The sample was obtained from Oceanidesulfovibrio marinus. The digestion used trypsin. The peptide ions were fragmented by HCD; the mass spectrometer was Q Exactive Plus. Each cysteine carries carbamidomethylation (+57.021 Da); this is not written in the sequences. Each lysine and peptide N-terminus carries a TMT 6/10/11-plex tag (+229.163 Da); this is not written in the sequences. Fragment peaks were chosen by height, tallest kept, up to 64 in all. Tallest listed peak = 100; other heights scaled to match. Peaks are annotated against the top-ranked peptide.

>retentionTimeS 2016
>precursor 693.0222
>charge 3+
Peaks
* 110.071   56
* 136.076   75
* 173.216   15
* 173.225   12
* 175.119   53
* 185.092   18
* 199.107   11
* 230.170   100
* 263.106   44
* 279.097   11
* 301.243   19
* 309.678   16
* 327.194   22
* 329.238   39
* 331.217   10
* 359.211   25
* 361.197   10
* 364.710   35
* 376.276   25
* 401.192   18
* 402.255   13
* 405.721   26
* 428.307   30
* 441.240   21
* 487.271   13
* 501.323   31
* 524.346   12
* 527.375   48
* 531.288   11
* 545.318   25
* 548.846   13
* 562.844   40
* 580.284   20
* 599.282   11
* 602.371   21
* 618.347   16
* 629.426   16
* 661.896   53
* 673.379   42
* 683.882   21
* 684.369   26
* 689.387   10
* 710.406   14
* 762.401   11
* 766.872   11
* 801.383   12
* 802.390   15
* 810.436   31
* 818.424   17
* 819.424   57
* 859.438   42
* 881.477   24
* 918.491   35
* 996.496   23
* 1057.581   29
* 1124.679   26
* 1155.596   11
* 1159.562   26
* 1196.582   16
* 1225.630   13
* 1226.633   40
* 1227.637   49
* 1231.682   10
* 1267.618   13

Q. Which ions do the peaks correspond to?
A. immonium H = 110.071, immonium Y = 136.076, y1 = 175.119, intact tag = 230.170, internal YD = 279.097, b1 = 331.217, y2 = 361.197, b2 = 402.255, y6++ = 405.721, y7++ = 441.240, b3 = 501.323, y4 = 545.318, y9++ = 580.284, b4 = 602.371, y5 = 673.379, b5 = 762.401, b12++ = 766.872, b13++ = 802.390, y6 = 810.436, b6 = 819.424, y7 = 881.477, b7 = 918.491, y8 = 996.496, y9 = 1159.562, b9 = 1196.582, b10 = 1267.618

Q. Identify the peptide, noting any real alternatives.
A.
  TAVTCGVYDAHQALWR [0.99]